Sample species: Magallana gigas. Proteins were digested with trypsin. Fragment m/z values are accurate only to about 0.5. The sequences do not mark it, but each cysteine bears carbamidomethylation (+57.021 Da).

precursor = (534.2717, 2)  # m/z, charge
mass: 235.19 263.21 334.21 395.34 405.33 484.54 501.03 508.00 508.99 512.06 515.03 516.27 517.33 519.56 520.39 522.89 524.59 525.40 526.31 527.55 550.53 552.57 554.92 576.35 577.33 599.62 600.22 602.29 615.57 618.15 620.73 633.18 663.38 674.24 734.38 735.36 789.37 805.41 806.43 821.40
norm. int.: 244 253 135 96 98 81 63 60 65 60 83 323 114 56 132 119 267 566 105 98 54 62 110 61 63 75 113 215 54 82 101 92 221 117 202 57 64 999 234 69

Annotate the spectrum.
805.41 y8 | 525.40 prec-H2O²⁺ | 263.21 b2 | 235.19 a2 | 806.43 y8 iso1 | 663.38 y6 | 734.38 y7 | 334.21 b3 | 405.33 b4 | 789.37 b8-H2O | 576.35 y5 | 735.36 y7 iso1

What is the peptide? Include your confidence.
VYAASDVTNK
Estimated confidence: 99%

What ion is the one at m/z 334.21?
The ion b3 accounts for m/z 334.21: the first 3 residues (VYA), charge 1+.

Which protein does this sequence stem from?
Polymerase delta-interacting protein 2 (CGI_10020052, K1R0J8), residues 156 to 165; it is shared, with other genes numbering 1.